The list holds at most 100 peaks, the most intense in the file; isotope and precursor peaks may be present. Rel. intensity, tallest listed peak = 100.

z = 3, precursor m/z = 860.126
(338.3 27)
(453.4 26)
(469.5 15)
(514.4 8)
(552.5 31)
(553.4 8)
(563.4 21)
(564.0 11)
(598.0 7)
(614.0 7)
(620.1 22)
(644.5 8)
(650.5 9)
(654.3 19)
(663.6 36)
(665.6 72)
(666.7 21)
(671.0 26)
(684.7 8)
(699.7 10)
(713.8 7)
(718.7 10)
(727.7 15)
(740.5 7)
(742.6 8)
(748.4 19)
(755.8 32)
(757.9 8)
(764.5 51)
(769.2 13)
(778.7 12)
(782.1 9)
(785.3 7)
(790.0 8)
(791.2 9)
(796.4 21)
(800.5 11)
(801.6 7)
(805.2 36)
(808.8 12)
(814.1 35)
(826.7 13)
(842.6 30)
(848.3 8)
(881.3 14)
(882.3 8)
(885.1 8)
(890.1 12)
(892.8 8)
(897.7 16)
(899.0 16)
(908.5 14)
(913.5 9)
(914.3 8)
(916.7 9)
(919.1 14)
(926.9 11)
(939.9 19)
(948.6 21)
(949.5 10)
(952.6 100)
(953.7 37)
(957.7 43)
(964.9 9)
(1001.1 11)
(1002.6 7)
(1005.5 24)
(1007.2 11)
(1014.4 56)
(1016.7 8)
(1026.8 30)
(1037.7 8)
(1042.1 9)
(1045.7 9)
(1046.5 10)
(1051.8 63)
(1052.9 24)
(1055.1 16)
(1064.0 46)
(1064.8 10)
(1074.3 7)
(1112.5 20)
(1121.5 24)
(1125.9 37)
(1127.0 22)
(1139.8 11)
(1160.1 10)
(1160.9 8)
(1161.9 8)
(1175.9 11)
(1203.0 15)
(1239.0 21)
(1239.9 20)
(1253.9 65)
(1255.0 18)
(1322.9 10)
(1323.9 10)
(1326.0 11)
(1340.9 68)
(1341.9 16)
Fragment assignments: 338.3 y2, 453.4 y3, 469.5 b4, 552.5 y4, 553.4 y4 13C, 620.1 b11++, 663.6 b12++, 665.6 y5, 666.7 y5 13C, 671.0 y12++, 727.7 y13++, 755.8 b14-H2O++, 764.5 y6 or b14++, 805.2 b15-H2O++, 814.1 b15++, 826.7 b7, 897.7 b8, 952.6 y8, 953.7 y8 13C, 957.7 b18++, 1014.4 b19++, 1026.8 b9, 1051.8 y9, 1052.9 y9 13C, 1064.0 b20++, 1121.5 b21++, 1125.9 b10, 1127.0 b10 13C, 1203.0 b22++, 1239.0 b11, 1239.9 b11 13C, 1253.9 y11, 1255.0 y11 13C, 1326.0 b12, 1340.9 y12, 1341.9 y12 13C
Sequence: KQLVDEIAEVLSN[Deamidated]SVSTVIVDYR
ID confidence: 0.90
PTMs: deamidation on N13; Theoretical neutral mass: 2577.3538 Da; Intensity explained: 62%; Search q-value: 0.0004; Neutral mass: 2577.356 Da; Residues whose order the peaks leave open: K1-V4, D5-I7, N13-S14, S16-V18

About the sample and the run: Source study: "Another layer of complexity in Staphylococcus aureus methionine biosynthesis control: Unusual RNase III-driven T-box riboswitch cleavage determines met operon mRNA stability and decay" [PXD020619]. The sample was obtained from Staphylococcus aureus subsp. aureus str. Newman. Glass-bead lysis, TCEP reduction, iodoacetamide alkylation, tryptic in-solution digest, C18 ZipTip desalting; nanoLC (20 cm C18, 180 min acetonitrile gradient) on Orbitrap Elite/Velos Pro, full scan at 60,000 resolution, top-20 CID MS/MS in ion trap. Sample details: strain: Newman; material: cells; medium: chemically defined medium without methionine; treatment: methionine addition after methionine deprivation; dose: 10 mM methionine; time: 60 min after methionine addition; method: Orbitrap Elite, label-free. For digestion, trypsin was used. Spectra were acquired by CID fragmentation. Fragment m/z values are accurate only to about 0.5.